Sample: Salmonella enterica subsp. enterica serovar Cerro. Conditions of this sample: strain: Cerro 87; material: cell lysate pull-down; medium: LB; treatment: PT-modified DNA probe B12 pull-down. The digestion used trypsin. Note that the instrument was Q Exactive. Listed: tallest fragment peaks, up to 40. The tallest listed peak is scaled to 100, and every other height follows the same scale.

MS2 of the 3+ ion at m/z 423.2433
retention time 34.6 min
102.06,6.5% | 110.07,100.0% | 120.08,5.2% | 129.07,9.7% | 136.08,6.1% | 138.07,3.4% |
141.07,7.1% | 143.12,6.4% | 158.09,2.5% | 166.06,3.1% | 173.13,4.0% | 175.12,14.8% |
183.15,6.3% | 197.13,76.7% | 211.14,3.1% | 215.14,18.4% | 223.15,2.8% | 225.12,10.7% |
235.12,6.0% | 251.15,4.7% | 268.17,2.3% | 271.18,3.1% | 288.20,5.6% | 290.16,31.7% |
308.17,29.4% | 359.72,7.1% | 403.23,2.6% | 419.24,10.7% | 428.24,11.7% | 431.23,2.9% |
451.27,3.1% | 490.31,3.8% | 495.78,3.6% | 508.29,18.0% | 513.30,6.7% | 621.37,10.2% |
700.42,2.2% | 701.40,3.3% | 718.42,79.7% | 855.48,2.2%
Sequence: ELGLHPLGYLR (confident)
Molecular formula: C59H94N16O15; Mass error: -0.3 ppm; Backbone bonds with an ion: 8 of 10; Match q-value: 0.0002; Precursor neutral mass: 1266.708 Da
Fragment matches: a(1) 102.06 | immonium H 110.07 | immonium Y 136.08 | y(1)-NH3 158.09 | y(1) 175.12 | internal PL-CO 183.15 | internal PL 211.14 | a(2) 215.14 | internal LH-CO 223.15 | b(2)-H2O 225.12 | internal HP 235.12 | internal LH 251.15 | internal PLG 268.17 | y(2)-NH3 271.18 | y(2) 288.20 | internal GLH 308.17 | y(6) 2+ 359.72 | y(7) 2+ 428.24 | internal PLGY 431.23 | y(3) 451.27 | y(4) 508.29 | y(9) 2+ 513.30 | y(5) 621.37 | y(6)-NH3 701.40 | y(6) 718.42 | y(7) 855.48